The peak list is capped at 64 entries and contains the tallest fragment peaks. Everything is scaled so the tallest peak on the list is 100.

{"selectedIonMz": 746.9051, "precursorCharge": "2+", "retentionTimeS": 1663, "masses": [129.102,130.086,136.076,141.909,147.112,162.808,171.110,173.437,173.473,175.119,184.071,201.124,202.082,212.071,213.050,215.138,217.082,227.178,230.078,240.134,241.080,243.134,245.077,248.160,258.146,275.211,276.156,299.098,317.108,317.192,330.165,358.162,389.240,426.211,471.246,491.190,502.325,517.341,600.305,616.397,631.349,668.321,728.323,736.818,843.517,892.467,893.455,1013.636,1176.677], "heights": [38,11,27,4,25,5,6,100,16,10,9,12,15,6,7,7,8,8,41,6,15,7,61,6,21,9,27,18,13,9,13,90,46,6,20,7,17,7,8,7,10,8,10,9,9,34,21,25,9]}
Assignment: NDSYGLNIVELKK (very strong)
Modifications: none | Chemical formula: C66H109N17O22 | Share of listed intensity explained: 29% | Bonds covered: 8 of 12 | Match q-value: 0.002 | Source protein: Cytidylyltransferase (spsF, D5RFG0) | Taxon: Fusobacterium nucleatum | Order not fixed by the main ion series: N1-D2, G5-L6, N7-I8, E10-L11
Peak assignments: 129.102 y1-H2O, 130.086 y1-NH3, 136.076 imm Y, 147.112 y1, 202.082 a2, 213.050 b2-NH3, 230.078 b2, 275.211 y2, 299.098 b3-H2O, 317.108 b3, 517.341 y4, 616.397 y5, 843.517 y7, 1013.636 y9, 1176.677 y10

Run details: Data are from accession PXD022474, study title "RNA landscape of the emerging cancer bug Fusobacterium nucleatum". organism=Fusobacterium nucleatum subsp. nucleatum ATCC 23726. The study maps the RNA landscape of Fusobacterium nucleatum and tests the regulatory sRNA FoxI by proteomics. Total protein or outer membrane fractions were analysed from bacteria carrying an empty vector, a FoxI overexpression plasmid, or a plasmid expressing the mutant FoxI-3C, with a gel region of interest analysed. Recorded for this sample: strain: ATCC 23726. The protein sample was treated with trypsin for digestion. How were the spectra acquired? On Orbitrap Fusion, using HCD.